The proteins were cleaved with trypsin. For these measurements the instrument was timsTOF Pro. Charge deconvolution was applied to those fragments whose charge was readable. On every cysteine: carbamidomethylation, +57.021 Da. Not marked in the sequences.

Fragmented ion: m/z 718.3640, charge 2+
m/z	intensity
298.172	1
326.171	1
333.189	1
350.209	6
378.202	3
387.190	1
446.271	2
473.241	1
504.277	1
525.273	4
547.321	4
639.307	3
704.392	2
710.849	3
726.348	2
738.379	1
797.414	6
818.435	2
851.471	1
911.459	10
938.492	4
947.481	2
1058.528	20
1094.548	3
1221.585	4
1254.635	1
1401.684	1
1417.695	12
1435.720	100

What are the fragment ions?
- 333.189: y3
- 350.209: a2
- 378.202: b2
- 446.271: y4
- 525.273: b3
- 547.321: y5
- 639.307: b4
- 726.348: b5
- 797.414: y7
- 911.459: y8
- 1058.528: y9
- 1221.585: y10
- 1435.720: parent

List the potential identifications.
1. K[+86.0368]YFNSYTLTGR, 0.90

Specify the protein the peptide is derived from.
ATP synthase F(0) complex subunit k, mitochondrial (Atp5mk, Q78IK2), residues 17 to 27.

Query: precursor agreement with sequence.
Taking 718.3644 as the calculated m/z, the error equals -0.6 ppm.